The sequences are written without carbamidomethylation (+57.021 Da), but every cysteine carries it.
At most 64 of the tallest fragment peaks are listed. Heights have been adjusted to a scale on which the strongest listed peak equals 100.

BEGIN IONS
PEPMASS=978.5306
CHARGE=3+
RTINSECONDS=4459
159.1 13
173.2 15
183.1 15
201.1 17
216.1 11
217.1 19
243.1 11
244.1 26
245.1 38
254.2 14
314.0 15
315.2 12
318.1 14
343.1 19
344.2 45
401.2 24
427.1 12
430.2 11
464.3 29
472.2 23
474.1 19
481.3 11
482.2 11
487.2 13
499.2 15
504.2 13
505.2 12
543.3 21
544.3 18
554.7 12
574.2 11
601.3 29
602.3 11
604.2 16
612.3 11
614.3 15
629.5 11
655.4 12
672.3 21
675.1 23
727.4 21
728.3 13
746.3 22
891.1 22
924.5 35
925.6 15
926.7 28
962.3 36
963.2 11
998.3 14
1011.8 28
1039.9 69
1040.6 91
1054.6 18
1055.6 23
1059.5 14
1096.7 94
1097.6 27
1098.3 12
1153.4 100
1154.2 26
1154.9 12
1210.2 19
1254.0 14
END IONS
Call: GWGQSIIIGVAAAGEEISTR[Label:13C(6)15N(4)]PFQLVTGR[Label:13C(6)15N(4)], 0.90
PTMs: a heavy SILAC label on R20 and a heavy SILAC label on R28
Precursor mass error: +0.9 ppm
Intensity explained: 37%
Measured neutral mass: 2932.570 Da
Identified fragments:
immonium W: 159.1
a2: 216.1
b2: 244.1
y3: 343.1
a4: 401.2
y8²⁺: 464.3
b5-NH3: 499.2
b6-NH3 or y17-H2O³⁺: 612.3
y16²⁺: 891.1
y17²⁺: 926.7
y18²⁺: 962.3
y19²⁺: 1011.8
y20²⁺: 1039.9
y21²⁺: 1096.7
y22²⁺ or b12: 1153.4
y23²⁺: 1210.2

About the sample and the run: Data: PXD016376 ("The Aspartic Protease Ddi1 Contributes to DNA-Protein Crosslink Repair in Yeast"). The sample was taken from Saccharomyces cerevisiae. Sample details: material: chromatin fraction. The digesting enzyme was trypsin. The mass spectrometer used was Orbitrap Fusion, with HCD as the fragmentation method. Fragments were measured at unit resolution, so match them within 0.5 m/z.